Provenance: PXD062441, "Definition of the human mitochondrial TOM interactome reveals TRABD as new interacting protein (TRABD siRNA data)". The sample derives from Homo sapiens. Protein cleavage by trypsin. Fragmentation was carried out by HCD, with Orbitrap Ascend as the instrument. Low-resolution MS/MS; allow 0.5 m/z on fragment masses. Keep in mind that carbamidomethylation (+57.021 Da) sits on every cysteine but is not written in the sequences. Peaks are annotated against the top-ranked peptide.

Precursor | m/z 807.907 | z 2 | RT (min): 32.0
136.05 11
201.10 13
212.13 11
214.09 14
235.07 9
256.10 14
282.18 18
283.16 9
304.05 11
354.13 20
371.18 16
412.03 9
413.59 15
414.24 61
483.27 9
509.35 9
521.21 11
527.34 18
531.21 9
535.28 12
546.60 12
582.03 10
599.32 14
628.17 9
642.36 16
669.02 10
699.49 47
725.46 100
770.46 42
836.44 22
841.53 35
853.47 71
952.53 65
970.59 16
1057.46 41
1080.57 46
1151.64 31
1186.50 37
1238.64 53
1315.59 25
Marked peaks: y4 at 414.24 | y7 at 725.46 | y8 at 853.47 | y9 at 952.53 | y10 at 1080.57 | y11 at 1151.64 | y12 at 1238.64 | b3 at 214.09 | b6 at 535.28 | y8-NH3 at 836.44 | Imm-Y at 136.05
Putative peptide: AAAYSAQVQPVDGATR(+10.01)
Conf.: high
Other contenders: none found
PTMs: a heavy SILAC label on R16
Elemental formula: C62[13C]6H109N17[15N]4O24
Intensity explained: 49%
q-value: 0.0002
From protein: UPF0488 protein C8orf33 (C8orf33, Q9H7E9)
Residues: 183-198
Organism: Homo sapiens
Measured neutral mass: 1613.799 Da
Order not shown by the fragments: P10-D12, G13-R16